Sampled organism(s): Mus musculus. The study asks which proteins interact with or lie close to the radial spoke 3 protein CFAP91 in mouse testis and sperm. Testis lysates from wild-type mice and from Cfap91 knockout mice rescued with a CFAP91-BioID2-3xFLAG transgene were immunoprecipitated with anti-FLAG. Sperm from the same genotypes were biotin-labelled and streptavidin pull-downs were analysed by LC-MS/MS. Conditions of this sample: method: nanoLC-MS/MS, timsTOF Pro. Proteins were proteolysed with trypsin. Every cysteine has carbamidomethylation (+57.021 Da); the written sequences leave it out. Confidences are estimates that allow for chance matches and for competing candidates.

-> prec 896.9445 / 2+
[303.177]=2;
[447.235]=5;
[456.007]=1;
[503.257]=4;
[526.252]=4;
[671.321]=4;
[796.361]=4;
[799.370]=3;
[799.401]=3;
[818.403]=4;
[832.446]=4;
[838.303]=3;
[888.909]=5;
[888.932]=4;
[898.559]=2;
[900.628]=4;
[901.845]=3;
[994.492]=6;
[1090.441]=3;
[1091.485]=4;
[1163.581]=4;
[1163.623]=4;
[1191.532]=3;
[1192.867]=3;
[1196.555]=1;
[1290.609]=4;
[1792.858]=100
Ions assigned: [(303.177, "y2"), (447.235, "y4"), (671.321, "y6"), (799.370, "y7"), (1191.532, "y10"), (1290.609, "y11"), (503.257, "b5"), (994.492, "b9"), (1792.858, "precursor")]
Likeliest peptide: GAVQFVTQYQHSSGQR (strong)
Calculated monoisotopic mass: 1791.8652 Da
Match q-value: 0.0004
From protein: Protein transport protein Sec23A (Sec23a, Q01405)
Position in protein: 477-492
Species: Mus musculus
Precursor neutral mass: 1791.874 Da
Residues whose order the peaks leave open: G1-F5, T7-Y9, H11-S12, S13-G14, Q15-R16